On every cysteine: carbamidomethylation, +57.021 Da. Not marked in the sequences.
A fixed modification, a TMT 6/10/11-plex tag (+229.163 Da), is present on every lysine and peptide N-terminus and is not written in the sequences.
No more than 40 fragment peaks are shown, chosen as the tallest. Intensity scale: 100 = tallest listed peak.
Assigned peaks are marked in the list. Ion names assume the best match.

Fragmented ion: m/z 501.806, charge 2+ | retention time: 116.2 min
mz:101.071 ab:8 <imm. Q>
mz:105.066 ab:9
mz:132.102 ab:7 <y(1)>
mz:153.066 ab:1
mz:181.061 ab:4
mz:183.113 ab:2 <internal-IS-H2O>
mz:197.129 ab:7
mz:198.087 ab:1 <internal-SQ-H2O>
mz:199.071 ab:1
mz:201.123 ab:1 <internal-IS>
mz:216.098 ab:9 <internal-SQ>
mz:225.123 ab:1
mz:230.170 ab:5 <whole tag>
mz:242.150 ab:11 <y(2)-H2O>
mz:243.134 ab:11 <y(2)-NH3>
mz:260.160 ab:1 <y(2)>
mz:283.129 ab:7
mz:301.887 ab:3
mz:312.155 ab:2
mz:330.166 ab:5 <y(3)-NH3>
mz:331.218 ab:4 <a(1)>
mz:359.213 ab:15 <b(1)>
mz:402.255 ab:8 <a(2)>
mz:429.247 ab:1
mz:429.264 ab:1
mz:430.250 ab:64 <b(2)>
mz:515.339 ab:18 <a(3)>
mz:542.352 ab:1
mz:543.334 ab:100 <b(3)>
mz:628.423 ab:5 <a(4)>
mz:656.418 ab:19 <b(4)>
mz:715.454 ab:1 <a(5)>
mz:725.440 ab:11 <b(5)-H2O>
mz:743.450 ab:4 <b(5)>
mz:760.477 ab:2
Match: EALISQL
Confidence: 0.99
Mods: only the fixed ones
Molecular formula: C42[13C]4H80N9[15N]O14
Matched intensity: 88%
Cleavages seen: 6 of 6
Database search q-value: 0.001
Observed mass: 1001.597 Da
Cleavage: one end was not made by the enzyme

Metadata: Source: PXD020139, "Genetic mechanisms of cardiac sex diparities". The biological source of the sample is Mus musculus. Recorded for this sample: material: heart; mixed conditions: sexes and strains or genotypes in one TMT set; fraction: 3. Enzymatic digestion was performed using trypsin. Fragmentation by HCD; spectra measured on Q Exactive HF.